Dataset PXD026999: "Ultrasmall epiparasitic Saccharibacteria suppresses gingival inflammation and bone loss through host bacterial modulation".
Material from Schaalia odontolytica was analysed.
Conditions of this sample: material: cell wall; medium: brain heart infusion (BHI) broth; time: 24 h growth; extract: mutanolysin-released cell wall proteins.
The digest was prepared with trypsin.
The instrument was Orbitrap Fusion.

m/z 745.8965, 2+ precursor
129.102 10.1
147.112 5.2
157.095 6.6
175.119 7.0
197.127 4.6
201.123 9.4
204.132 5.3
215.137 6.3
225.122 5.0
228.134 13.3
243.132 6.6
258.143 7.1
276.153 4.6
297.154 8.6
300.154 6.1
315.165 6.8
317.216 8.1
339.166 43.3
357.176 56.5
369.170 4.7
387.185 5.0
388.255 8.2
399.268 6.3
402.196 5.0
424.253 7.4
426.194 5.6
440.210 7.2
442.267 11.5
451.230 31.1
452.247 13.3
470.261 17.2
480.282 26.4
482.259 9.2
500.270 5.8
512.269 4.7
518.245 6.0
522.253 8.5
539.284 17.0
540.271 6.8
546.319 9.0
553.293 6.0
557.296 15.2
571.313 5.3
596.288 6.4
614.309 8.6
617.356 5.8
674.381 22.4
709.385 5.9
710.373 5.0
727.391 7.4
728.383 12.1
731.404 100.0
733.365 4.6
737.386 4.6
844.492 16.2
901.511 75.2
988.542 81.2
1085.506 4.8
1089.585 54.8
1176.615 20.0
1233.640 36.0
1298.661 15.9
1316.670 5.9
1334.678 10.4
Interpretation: GVTGSTSGLGGASAAGLK
Confidence in the match: secure, 99%
Mods: none | Formula: C61H107N19O24 | Cleavages seen: 14 of 17 | Protein match: PPE family domain-containing protein (APY09_04205, A0A0V8RZP7) | Protein's organism: Schaalia odontolytica | Order taken from the database: G1-V2, S13-A14, G16-L17
Fragment annotation: 147.112 -> y1 +K, 317.216 -> y3 +GL, 388.255 -> y4 +A, 546.319 -> y6 +SA, 617.356 -> y7 +A, 674.381 -> y8 +G, 731.404 -> y9 +G, 844.492 -> y10 +L, 901.511 -> y11 +G, 988.542 -> y12 +S, 1089.585 -> y13 +T, 1176.615 -> y14 +S, 1233.640 -> y15 +G, 1334.678 -> y16 +T, 157.095 -> b2 +GV, 258.143 -> b3 +T, 315.165 -> b4 +G, 402.196 -> b5 +S, 442.267 -> y5-NH3, 1316.670 -> y16-H2O, 297.154 -> b4-H2O, 1085.506 -> b14-H2O, 129.102 -> a2, 737.386 -> precursor-NH3^2+, 201.123 -> internal VT, 228.134 -> internal GLG